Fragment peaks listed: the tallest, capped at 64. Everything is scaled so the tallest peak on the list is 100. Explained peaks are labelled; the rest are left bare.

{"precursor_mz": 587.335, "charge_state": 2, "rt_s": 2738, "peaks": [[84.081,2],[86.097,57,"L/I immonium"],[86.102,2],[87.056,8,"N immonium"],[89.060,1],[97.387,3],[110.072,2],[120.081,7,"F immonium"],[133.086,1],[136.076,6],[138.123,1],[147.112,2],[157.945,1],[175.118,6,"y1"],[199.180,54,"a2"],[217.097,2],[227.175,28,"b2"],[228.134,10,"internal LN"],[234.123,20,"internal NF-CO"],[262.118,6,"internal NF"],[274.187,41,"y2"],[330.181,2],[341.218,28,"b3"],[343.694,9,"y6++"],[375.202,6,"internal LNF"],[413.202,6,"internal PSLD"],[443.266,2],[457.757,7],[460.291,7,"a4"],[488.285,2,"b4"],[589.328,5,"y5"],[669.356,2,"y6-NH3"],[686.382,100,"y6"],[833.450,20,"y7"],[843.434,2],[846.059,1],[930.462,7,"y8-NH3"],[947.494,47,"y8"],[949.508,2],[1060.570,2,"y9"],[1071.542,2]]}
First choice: LLNFPSLDVR
ID confidence: very high
Other contenders: n/a
Modifications: none; Calculated monoisotopic mass: 1172.6554 Da; Explained intensity: 92%; Backbone bonds with an ion: 7 of 9; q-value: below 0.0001; Protein's organism: Nezara viridula; Residues whose order the peaks leave open: S6-D8

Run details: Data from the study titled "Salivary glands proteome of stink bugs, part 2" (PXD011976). The analysed material came from Nezara viridula. Conditions of this sample: material: salivary glands; sex and stage: mature female; extract: soluble protein extract, trypsin digest. The proteins had been digested by trypsin. Analysis was carried out on Q Exactive Plus.